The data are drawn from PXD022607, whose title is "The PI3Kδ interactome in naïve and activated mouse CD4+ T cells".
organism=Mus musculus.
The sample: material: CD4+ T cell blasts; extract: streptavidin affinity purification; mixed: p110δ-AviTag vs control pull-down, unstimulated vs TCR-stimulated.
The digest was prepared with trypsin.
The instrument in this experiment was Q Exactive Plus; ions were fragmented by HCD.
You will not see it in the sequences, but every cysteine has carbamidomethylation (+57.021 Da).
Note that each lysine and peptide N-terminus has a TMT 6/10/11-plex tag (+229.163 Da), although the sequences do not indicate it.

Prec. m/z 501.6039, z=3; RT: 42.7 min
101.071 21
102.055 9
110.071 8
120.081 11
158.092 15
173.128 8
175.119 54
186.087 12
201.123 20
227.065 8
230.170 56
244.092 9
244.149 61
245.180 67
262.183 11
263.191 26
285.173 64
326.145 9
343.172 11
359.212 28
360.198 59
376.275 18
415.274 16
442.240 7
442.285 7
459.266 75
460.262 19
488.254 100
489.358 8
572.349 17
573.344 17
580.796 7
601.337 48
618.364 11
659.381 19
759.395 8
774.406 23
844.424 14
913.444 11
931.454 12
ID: EEIQDSLVGQR (0.99)
Modifications: only the fixed ones; Share of listed intensity explained: 66%; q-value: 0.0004; Organism: Mus musculus; Neutral mass: 1501.790 Da; Order taken from the database: G9-Q10
Interpreted peaks:
- Imm-Q, 101.071
- Imm-E, 102.055
- y1-NH3, 158.092
- internal SL-CO, 173.128
- y1, 175.119
- internal GQ, 186.087
- internal SL, 201.123
- intact tag, 230.170
- internal QD, 244.092
- y3-NH3, 343.172
- b1, 359.212
- y3, 360.198
- y4-NH3, 442.240
- y4, 459.266
- a2, 460.262
- b2, 488.254
- y5, 572.349
- a3, 573.344
- b3, 601.337
- y6, 659.381
- y7, 774.406
- b5, 844.424
- b6-H2O, 913.444
- b6, 931.454